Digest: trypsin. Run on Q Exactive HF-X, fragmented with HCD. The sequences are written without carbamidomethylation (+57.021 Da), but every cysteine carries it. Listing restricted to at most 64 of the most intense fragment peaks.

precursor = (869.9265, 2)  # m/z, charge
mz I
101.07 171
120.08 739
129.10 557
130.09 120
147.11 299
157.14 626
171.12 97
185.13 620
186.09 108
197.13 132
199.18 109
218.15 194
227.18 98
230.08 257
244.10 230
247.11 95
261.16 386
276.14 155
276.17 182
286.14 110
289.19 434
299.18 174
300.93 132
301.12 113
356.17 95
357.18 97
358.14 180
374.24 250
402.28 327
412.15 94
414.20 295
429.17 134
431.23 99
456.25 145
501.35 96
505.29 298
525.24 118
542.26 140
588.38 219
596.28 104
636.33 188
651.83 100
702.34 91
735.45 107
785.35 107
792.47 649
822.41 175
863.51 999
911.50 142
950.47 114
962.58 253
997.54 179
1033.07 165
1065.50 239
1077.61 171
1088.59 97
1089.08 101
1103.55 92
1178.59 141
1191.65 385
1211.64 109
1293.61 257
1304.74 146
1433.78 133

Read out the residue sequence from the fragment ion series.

The precursor is at m/z 869.9265, its charge is 2+, and its neutral mass is 1737.838 Da.

y ions: C-terminus first, starting mass water plus a proton (19.018):
y1 147.11: +128.09 = K
y2 261.16: +114.05 = N
y3 374.24: +113.08 = L/I
y4 505.29: +131.05 = M
y5 636.33: +131.04 = M
y6 822.41: +186.08 = W
y7 950.47: +128.06 = Q
y8 1065.50: +115.03 = D
y9 1178.59: +113.09 = L/I
y10 1293.61: +115.02 = D
End of the y ladder to MH+: 445.24 = residues left unassigned

That gives <gap 445.24>DLDQWMMLNK; these steps do not settle the rest. L stands for leucine or isoleucine, which have the same mass.

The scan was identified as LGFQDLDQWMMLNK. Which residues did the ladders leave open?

445.24: LGFQ, 445.233 by calculation
The whole peptide comes to 1737.822 Da, against 1737.838 measured.

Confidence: firm, 98%
Peak identities:
101.07	imm. Q
120.08	imm. F
129.10	y1-H2O
130.09	y1-NH3
147.11	y1
171.12	b2
261.16	y2
357.18	internal QDL
374.24	y3
505.29	y4
636.33	y5
702.34	y11-H2O 2+
822.41	y6
950.47	y7
1065.50	y8
1178.59	y9
1293.61	y10